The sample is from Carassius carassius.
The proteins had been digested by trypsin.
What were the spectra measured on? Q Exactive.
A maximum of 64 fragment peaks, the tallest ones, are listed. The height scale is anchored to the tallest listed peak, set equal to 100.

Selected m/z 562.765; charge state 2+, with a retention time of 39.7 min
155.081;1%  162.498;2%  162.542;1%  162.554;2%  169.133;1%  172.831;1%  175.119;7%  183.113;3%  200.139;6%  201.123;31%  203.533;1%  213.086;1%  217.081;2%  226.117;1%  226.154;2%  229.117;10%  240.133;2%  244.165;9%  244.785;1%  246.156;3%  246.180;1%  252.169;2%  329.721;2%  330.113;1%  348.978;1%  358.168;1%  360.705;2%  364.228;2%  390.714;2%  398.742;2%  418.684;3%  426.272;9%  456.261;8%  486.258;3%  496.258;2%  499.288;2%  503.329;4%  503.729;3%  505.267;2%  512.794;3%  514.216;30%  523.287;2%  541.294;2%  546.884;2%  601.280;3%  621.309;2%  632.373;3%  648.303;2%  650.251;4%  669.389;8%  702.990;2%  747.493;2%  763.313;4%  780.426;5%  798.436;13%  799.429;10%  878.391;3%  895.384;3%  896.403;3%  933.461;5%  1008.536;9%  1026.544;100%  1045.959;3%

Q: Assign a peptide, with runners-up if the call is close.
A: {"DLEKDLS[Phospho]PK": "99%"}

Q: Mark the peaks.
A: a2 at 201.12, y2-H2O at 226.15, b2 at 229.12, y2 at 244.17, b3 at 358.17, y4-H3PO4 at 426.27, y8-H3PO4++ at 456.26, b4 at 486.26, y5-H3PO4 at 541.29, b5 at 601.28, y6-H3PO4 at 669.39, y7-H3PO4 at 798.44, y7-H2O at 878.39, y7 at 896.40